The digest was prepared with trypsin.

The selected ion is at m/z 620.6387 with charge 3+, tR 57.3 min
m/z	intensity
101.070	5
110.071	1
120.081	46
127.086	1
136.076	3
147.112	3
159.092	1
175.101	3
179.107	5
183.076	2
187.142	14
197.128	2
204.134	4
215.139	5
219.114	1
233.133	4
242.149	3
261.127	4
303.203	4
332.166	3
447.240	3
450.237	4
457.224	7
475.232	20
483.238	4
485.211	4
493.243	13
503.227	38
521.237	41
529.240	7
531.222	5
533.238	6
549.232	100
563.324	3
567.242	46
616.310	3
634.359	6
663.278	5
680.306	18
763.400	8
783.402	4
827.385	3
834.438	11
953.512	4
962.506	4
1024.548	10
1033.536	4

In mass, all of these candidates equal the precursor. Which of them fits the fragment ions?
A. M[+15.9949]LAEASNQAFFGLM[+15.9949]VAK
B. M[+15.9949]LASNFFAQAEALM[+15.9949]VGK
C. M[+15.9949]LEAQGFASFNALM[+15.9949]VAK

Answer: B, M[+15.9949]LASNFFAQAEALM[+15.9949]VGK.

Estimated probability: 99%
What each peak is: 101.070 -> immonium Q; 120.081 -> immonium F; 147.112 -> y1+; 197.128 -> b2-CH4SO+; 204.134 -> y2+; 233.133 -> a2+; 261.127 -> b2+; 303.203 -> y3+; 332.166 -> b3+; 450.237 -> y4+; 533.238 -> b5+; 563.324 -> y5+; 616.310 -> b6-CH4SO+; 634.359 -> y6+; 663.278 -> b6-NH3+; 680.306 -> b6+; 763.400 -> y7+; 827.385 -> b7+; 834.438 -> y8+; 962.506 -> y9+; 1033.536 -> y10+